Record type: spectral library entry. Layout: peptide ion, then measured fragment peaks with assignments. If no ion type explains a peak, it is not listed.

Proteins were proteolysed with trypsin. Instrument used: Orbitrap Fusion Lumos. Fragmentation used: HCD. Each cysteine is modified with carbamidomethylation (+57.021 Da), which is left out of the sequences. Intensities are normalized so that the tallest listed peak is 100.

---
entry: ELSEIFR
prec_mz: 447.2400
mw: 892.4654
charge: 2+
mz: [651.3466, 633.3370, 564.3162, 546.3057, 435.2735, 322.1889, 317.1729, 312.1568, 305.1622, 243.1351, 225.1244, 217.0829, 215.1400, 201.1242, 199.0721, 189.0878, 183.1136, 175.1197, 173.1292, 120.0814, 102.0555, 86.0969, 84.0449]
y: [82, 5, 21, 8, 50, 43, 4, 9, 8, 6, 11, 25, 61, 10, 15, 13, 4, 34, 11, 34, 21, 100, 21]
ion: ["y5", "y5-H2O", "y4", "y4-H2O", "y3", "y2", "y5-H2O++", "b3-H2O", "y2-NH3", "b2", "b2-H2O", "int. SE", "a2", "int. LS", "int. SE-H2O", "int. SE-CO", "int. LS-H2O", "y1", "int. LS-CO", "F immonium", "a1", "L/I immonium", "E-H2O immonium"]
Conf.: 98%